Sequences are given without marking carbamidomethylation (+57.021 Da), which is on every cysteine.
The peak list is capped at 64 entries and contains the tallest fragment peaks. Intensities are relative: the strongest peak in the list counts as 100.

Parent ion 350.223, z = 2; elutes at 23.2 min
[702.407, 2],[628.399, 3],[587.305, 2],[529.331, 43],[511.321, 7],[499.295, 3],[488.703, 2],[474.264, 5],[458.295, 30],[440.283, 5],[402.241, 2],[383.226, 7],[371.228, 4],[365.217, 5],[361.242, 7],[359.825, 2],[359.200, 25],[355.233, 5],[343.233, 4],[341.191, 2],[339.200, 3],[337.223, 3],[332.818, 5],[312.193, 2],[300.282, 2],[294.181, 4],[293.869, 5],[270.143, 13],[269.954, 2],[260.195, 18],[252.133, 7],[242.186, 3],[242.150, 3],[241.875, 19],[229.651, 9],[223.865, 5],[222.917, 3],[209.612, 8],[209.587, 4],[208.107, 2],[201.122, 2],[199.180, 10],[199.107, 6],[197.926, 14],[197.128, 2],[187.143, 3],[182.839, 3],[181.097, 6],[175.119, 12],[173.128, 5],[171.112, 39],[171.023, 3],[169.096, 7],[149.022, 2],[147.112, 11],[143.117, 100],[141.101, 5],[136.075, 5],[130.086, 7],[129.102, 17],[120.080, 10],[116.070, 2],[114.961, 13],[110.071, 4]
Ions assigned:
a2: 143.12
y5: 529.33
b2: 171.11
y4: 458.30
y2: 260.20
y1-H2O: 129.10
internal-APT: 270.14
y1: 147.11
y4(2+): 229.65
y1-NH3: 130.09
internal-APTL: 383.23
y5-H2O: 511.32
y3: 361.24
internal-APT-H2O: 252.13
internal-AP: 169.10
internal-PT: 199.11
internal-PT-H2O: 181.10
internal-AP-CO: 141.10
y4-H2O: 440.28
internal-PTL-H2O: 294.18
y3-H2O: 343.23
y6: 628.40
y2-H2O: 242.19
b3: 242.15
b4: 339.20
internal-PTL: 312.19
Possible sequences:
#1 AVAPTLK [0.99]
Chemical formula: C32H58N8O9; Explained intensity: 63%; Bonds covered: 6 of 6; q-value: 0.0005; Residues the ladder does not order: none

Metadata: Protease used: trypsin. The instrument used was Q Exactive HF-X.